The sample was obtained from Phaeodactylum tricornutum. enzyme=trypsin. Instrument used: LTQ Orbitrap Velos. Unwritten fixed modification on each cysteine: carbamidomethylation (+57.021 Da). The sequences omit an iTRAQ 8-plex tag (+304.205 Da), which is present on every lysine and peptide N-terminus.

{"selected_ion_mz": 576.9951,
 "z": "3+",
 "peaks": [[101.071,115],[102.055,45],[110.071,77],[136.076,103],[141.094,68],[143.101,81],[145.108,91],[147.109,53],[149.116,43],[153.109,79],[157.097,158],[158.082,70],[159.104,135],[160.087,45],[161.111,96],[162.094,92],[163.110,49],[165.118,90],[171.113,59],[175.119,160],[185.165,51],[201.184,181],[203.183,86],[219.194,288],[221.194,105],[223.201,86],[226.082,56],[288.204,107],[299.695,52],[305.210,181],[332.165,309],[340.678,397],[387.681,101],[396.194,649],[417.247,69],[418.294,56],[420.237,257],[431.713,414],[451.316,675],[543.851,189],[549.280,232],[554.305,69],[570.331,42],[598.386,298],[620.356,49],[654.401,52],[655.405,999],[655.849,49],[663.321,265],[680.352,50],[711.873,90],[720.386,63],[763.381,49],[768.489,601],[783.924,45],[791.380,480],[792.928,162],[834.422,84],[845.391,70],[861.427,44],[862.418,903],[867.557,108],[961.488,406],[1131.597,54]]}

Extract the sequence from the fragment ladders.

Taking the precursor at m/z 576.9951 with its charge of 3+, we get a neutral mass of 1727.963 Da.

y series, read from the C-terminus, starting from water plus a proton (19.018):
y1 451.316: +432.298 = K(+304.21)
y2 598.386: +147.070 = F
y3 655.405: +57.019 = G
y4 768.489: +113.084 = L/I
y5 867.557: +99.068 = V
From the last y ion to the intact peptide (MH+): 861.41 = a gap (residues unknown)

We read the b series from the N-terminus, starting from a proton (1.007):
b1 420.237: +419.230 = D with the terminal +304.21
b2 549.280: +129.043 = E
b3 663.321: +114.041 = N
b4 791.380: +128.059 = Q
b5 862.418: +71.038 = A
b6 961.488: +99.070 = V
b8 1131.597: +170.109 = a gap (could be A + V, or G + L/I, in either order)
The gap from the last b ion to the whole peptide (MH+, less water) is 579.36, which corresponds to a gap (could be F + K(+304.21), in either order)

Answer: the peptide is DENQAVLGFK, with calculated mass 1727.967 Da. Telling L from I takes more than these masses.

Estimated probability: 0.99
Ion assignments:
451.316 → y1
598.386 → y2
299.695 → y2(2+)
655.405 → y3
768.489 → y4
867.557 → y5
420.237 → b1
549.280 → b2
663.321 → b3
791.380 → b4
862.418 → b5
961.488 → b6
1131.597 → b8
845.391 → b5-NH3
763.381 → a4
834.422 → a5
171.113 → internal AV
417.247 → internal VLGF
101.071 → immonium Q
102.055 → immonium E
305.210 → tag ion